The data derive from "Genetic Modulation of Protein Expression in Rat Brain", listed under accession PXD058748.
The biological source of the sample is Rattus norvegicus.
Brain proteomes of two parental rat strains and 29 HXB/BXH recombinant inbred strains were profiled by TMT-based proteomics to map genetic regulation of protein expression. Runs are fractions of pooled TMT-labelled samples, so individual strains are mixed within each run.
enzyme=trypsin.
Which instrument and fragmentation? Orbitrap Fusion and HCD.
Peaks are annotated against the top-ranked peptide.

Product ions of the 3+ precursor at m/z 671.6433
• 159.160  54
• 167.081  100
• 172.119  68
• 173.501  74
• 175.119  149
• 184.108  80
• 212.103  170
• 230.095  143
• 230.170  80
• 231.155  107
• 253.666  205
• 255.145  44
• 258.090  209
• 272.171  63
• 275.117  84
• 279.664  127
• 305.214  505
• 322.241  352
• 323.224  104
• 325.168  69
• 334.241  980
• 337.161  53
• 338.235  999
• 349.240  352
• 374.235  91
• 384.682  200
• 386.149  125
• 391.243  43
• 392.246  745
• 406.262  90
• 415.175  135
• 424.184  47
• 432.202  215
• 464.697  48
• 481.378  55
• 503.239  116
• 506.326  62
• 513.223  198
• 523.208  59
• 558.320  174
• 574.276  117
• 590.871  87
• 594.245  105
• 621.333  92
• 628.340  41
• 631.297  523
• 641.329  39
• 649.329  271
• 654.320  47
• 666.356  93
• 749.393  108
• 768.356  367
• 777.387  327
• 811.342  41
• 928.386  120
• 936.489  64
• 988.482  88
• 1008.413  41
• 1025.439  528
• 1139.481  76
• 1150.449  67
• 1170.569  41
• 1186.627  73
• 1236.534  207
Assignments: 392.246 -> b1, 1025.439 -> y9, 631.297 -> y6, 305.214 -> tag ion, 768.356 -> y7, 777.387 -> b4, 649.329 -> b3, 432.202 -> y3, 258.090 -> int PC[+57.0215], 1236.534 -> y11, 384.682 -> y7 2+, 513.223 -> y9 2+, 212.103 -> int PN, 175.119 -> y1, 230.095 -> int PC[+57.0215]-CO, 415.175 -> y3-NH3, 386.149 -> int PC[+57.0215]Q, 928.386 -> y8, 574.276 -> y5, 503.239 -> y4, 749.393 -> a4, 594.245 -> int PC[+57.0215]HGAA, 621.333 -> a3, 988.482 -> b6, 184.108 -> int PN-CO, 1139.481 -> y10, 523.208 -> int PC[+57.0215]HGA, 337.161 -> int HGAA, 464.697 -> y8 2+, 811.342 -> y14 2+, 1008.413 -> y9-NH3
Candidate: [+304.2071]-SPC[+57.0215]QPNPC[+57.0215]HGAAPC[+57.0215]R
Conf.: 0.98
Mods: a TMTpro tag on the N-terminus, carbamidomethylation on C3, carbamidomethylation on C8 and carbamidomethylation on C14
Elemental formula: C75[13C]7H130N26[15N]2O25S3
Calculated monoisotopic mass: 2011.9100 Da
Bond coverage: 12 of 14
Neutral mass: 2011.908 Da